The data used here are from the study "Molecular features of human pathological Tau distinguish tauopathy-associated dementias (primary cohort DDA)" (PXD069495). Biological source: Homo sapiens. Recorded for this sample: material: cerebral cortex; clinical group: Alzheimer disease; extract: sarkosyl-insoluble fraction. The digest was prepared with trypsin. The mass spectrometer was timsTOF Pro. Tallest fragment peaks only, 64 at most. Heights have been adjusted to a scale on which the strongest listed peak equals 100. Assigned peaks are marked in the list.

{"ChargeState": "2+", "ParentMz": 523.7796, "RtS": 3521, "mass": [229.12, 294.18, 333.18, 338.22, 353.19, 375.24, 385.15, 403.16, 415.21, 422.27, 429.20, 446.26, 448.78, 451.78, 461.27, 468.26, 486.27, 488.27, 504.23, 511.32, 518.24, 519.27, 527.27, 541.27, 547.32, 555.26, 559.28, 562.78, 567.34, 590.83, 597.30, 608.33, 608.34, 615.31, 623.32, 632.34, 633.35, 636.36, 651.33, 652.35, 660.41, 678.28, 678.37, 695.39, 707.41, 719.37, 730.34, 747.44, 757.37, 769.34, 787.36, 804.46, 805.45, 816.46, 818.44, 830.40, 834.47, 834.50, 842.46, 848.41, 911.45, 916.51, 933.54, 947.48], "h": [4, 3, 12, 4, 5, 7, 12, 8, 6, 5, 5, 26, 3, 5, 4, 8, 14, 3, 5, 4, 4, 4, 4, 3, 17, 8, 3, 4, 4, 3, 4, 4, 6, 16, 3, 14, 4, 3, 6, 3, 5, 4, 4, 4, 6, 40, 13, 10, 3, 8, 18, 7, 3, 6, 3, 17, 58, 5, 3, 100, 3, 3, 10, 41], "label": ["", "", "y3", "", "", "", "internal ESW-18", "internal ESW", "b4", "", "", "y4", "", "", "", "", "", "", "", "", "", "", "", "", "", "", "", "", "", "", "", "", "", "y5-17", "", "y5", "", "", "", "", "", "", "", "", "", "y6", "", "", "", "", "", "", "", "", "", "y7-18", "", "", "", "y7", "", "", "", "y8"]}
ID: VVESWIGEK (prob. 0.99)
Precursor error: +0.2 ppm | Explained intensity: 46% | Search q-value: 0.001 | Protein match: Spectrin alpha chain, non-erythrocytic 1 (SPTAN1, Q13813) | Protein positions: 1987-1995 | Observed mass: 1045.545 Da | Termini: one end was not made by the enzyme